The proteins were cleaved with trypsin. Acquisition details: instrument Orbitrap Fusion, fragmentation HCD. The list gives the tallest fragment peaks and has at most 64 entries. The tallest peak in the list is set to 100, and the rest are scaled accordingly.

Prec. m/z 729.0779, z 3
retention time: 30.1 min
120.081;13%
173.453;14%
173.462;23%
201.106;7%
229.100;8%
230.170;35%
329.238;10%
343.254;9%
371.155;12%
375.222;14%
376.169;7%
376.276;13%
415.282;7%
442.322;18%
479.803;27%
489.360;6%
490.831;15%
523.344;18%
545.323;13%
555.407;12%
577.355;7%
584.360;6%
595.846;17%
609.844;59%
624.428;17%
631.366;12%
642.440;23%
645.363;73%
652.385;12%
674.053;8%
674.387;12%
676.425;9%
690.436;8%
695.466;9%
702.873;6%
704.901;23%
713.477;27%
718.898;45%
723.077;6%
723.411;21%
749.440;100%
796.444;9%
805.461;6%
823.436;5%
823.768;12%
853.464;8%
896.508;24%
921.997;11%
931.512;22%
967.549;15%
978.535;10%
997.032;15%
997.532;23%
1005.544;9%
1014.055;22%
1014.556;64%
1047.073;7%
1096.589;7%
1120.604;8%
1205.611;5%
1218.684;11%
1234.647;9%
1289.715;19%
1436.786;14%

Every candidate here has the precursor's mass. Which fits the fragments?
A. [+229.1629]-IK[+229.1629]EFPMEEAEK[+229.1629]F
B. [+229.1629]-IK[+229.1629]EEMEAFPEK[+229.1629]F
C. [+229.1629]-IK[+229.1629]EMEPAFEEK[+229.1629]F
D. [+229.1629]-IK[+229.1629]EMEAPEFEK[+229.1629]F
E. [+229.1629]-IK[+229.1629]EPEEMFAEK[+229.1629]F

B; [+229.1629]-IK[+229.1629]EEMEAFPEK[+229.1629]F. The b and y ions that match come to 6 for A, 18 for B, 7 for C, 7 for D and 6 for E.

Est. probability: 99%
Annotation: y4 (749.440), b7^2 (645.363), b6^2 (609.844), b8^2 (718.898), cleaved tag (230.170), b4^2 (479.803), y5 (896.508), b7 (1289.715), y2 (523.344), y6 (967.549), y4^2 (375.222), b8 (1436.786), b5^2 (545.323), imm(F) (120.081), y3 (652.385), b6 (1218.684), y11^2 (921.997), b1 (343.254), y7 (1096.589), b3^2 (415.282), int PEK[+229.1629] (584.360), precursor-18^3 (723.077), b10-17^2 (823.436)